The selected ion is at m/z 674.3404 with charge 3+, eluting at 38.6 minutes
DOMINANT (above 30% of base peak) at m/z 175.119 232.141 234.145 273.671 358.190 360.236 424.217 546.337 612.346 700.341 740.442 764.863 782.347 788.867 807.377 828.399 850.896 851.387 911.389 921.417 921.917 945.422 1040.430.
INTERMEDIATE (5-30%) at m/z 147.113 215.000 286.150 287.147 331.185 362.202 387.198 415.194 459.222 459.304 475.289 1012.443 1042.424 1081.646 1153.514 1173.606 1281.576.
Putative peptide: FRSFEDEEIQKHLQSK 0.99
Calculated monoisotopic mass: 2020.0014 Da; Mass error: -1.0 ppm; Explained intensity: 33%; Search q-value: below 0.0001; Protein match: A-kinase anchor protein 8 (Akap8, Q9DBR0); Organism: Mus musculus; Order not shown by the fragments: F1-D6
Peaks accounted for: 147.11 is y1 +K; 234.15 is y2 +S; 362.20 is y3 +Q; 475.29 is y4 +L; 612.35 is y5 +H; 740.44 is y6 +K; 782.35 is b6; 911.39 is b7 +E; 1040.43 is b8 +E; 1153.51 is b9 +I; 1281.58 is b10 +Q; 287.15 is b2-NH3; 764.86 is b12-H2O^2+; 1012.44 is a8

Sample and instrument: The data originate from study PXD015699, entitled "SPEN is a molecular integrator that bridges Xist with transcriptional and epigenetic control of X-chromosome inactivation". Material from Mus musculus was analysed. Recorded for this sample: material: nuclear extract; extract: GFP-trap immunoprecipitate. Proteins were proteolysed with trypsin. These are HCD spectra acquired on Q Exactive HF-X.